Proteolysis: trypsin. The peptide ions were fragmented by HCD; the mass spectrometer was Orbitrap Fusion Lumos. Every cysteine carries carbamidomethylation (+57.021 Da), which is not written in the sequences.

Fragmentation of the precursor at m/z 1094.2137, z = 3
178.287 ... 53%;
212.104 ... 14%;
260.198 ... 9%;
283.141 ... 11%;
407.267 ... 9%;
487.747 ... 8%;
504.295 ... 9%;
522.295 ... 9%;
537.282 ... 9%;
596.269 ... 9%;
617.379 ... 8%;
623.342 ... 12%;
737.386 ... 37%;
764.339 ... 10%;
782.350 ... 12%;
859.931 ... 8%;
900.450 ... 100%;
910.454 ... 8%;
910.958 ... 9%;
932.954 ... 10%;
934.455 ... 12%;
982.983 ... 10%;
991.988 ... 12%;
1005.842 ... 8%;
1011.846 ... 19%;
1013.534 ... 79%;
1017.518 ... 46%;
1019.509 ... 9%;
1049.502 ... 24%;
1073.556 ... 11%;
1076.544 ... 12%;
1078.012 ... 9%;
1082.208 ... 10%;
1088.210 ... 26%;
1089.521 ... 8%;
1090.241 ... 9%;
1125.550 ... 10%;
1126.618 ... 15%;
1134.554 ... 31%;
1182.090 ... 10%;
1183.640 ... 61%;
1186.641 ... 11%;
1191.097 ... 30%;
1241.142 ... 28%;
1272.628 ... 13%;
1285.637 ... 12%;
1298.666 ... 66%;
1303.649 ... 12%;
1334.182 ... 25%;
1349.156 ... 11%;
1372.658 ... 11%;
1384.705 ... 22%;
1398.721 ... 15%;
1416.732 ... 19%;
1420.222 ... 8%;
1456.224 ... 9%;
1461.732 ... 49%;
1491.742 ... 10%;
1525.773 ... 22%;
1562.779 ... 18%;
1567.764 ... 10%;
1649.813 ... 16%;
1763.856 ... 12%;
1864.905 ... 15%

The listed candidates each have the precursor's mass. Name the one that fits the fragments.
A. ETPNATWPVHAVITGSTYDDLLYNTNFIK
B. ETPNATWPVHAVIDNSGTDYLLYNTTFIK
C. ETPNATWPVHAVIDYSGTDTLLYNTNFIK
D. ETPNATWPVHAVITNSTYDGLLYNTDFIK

D, ETPNATWPVHAVITNSTYDGLLYNTDFIK. How many b and y ions match? 13 for A, 12 for B, 12 for C and 32 for D.

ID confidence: confident
Explained peaks: int. PN 212.104, y2 260.198, int. PNA 283.141, y3 407.267, int. PVHAV 504.295, y4 522.295, b6-H2O 596.269, int. PVHAVI 617.379, y5 623.342, y6 737.386, b7-H2O 782.350, b16++ 859.931, y7 900.450, b17++ 910.454, b17++ iso1 910.958, y16++ 932.954, b18-H2O++ 982.983, b18++ 991.988, y8 1013.534, y27+++ 1017.518, b19++ 1049.502, b20++ 1078.012, precursor-H2O+++ 1088.210, b21-H2O++ 1125.550, y9 1126.618, b21++ 1134.554, b22-H2O++ 1182.090, y10 1183.640, b22++ 1191.097, y22++ 1241.142, b23++ 1272.628, b12-H2O 1285.637, y11 1298.666, b12 1303.649, y23++ 1334.182, y24++ 1384.705, b13-H2O 1398.721, b13 1416.732, y25++ 1420.222, y12 1461.732, y27++ 1525.773, y13 1562.779, b28++ 1567.764, y14 1649.813, y15 1763.856, y16 1864.905